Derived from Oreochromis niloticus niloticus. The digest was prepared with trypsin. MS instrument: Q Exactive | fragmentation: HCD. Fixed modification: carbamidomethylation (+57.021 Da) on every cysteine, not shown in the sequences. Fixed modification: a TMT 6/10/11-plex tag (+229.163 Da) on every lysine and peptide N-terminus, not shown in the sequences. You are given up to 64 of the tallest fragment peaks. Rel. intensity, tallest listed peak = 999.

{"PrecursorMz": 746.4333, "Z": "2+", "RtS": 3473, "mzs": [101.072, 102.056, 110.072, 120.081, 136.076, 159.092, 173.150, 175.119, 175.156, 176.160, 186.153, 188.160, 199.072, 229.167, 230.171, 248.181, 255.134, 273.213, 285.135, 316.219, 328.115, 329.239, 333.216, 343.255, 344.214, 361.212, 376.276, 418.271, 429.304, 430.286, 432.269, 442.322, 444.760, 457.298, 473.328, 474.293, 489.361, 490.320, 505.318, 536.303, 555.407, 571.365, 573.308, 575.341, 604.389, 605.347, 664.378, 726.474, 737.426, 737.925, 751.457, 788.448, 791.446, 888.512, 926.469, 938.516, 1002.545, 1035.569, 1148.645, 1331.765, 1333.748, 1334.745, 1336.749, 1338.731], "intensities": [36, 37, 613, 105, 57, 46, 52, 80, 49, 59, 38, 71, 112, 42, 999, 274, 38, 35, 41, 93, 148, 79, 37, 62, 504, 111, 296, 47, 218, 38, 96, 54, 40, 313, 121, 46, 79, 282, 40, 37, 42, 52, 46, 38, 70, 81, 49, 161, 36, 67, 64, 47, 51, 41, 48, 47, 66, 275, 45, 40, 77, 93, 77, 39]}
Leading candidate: NLPFSVDNK
Confidence: very strong, 99%
PTMs: only the fixed ones
Theoretical neutral mass: 1490.8499 Da
Mass error: +1.5 ppm
Backbone bonds with an ion: 8 of 8
Protein's organism: Oreochromis niloticus
Measured neutral mass: 1490.852 Da
What each peak is:
120.081  F immonium
230.171  intact tag
316.219  a1
344.214  b1
376.276  y1
429.304  a2
457.298  b2
490.320  y2
605.347  y3
737.426  precursor-H2O++
737.925  precursor-NH3++
788.448  b5
791.446  y5
938.516  y6
1002.545  b7
1035.569  y7
1148.645  y8